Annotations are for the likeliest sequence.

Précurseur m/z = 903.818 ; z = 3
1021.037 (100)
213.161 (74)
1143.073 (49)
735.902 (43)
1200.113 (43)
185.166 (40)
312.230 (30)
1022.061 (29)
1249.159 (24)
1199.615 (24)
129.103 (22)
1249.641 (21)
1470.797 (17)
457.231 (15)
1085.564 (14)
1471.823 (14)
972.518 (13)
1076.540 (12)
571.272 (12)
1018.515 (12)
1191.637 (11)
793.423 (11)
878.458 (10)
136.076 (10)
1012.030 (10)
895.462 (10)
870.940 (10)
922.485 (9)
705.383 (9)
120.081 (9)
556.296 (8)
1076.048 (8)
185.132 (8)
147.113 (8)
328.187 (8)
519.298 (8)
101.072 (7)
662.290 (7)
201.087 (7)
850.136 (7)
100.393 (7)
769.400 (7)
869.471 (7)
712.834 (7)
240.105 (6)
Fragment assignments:
| m/z | ion |
|---|---|
| 147.113 | y1 |
| 519.298 | y4 |
| 705.383 | y5 |
| 1470.797 | y12 |
| 735.902 | y12(2+) |
| 793.423 | y13(2+) |
| 878.458 | y15(2+) |
| 972.518 | y17(2+) |
| 1021.037 | y18(2+) |
| 1085.564 | y19(2+) |
| 1143.073 | y20(2+) |
| 1199.615 | y21(2+) |
| 1249.159 | y22(2+) |
| 213.161 | b2 |
| 312.230 | b3 |
| 129.103 | y1-H2O |
| 869.471 | y15-H2O(2+) |
| 1012.030 | y18-H2O(2+) |
| 1076.540 | y19-H2O(2+) |
| 185.166 | a2 |
| 328.187 | VLD internal |
| 457.231 | VLDE internal |
| 571.272 | PTSGLD internal |
| 101.072 | imm. Q |
| 1200.113 | y21(2+) isotope |
Candidate: VLVLDEPTSGLDPAAREQIWQMLK [99%]
Modifications: none | Explained intensity: 75% | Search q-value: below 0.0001 | Source protein: Energy-coupling factor transporter ATP-binding protein EcfA2 (SAMN02745219_01695, A0A1M6GAQ0) | Protein positions: 163-186 | Observed mass: 2708.432 Da | Stretches of unproven order: V1-L2, T8-S9, G10-L11, P13-I19, Q21-L23

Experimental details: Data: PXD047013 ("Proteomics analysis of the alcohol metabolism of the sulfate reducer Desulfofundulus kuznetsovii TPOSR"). This one is from Desulfofundulus sp. TPOSR. Proteolytic enzyme: trypsin. Instrument = Orbitrap Exploris 480; fragmentation = HCD.